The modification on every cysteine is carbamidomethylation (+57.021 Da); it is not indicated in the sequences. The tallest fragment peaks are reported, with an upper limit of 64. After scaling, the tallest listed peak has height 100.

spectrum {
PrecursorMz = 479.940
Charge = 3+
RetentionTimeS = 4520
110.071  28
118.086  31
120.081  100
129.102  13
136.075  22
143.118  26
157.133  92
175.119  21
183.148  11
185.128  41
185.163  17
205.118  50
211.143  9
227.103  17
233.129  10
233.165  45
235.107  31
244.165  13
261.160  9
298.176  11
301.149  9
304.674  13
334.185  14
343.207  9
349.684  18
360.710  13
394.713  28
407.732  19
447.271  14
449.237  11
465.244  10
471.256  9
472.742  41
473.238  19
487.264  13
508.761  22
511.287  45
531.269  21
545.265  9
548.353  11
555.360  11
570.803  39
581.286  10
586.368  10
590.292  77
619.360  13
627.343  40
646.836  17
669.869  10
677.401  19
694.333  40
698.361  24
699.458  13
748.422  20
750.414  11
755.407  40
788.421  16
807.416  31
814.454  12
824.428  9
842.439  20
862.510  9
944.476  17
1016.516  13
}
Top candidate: AILPVHLYGMPAR
Chance of being right: 99%
Also possible: none
Modifications: none; Elemental formula: C67H108N18O15S; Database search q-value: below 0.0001; Order not shown by the fragments: A1-I2, P4-V5, G9-M10, P11-A12
Assigned peaks: 157.133 is a2 | 472.742 is y8 2+ | 185.128 is b2 | 694.333 is y6 | 627.343 is y11 2+ | 570.803 is y10 2+ | 807.416 is y7 | 110.071 is immonium H | 136.075 is immonium Y | 175.119 is y1 | 531.269 is y5 | 944.476 is y8 | 447.271 is internal LPVH | 334.185 is internal PVH | 343.207 is y3
Probable second peptide in the scan: KGDPLPFSV, 2+, precursor 480.26. Ions: 118.086 is y1 | 205.118 is y2 | 301.149 is b3 | 449.237 is y4 | 511.287 is b5 | 755.407 is b7 | 842.439 is b8

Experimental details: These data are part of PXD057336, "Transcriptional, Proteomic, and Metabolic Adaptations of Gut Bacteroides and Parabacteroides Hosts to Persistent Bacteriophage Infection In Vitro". The proteins underwent trypsin digestion. Instrument: Orbitrap Exploris 480 (fragmentation by HCD).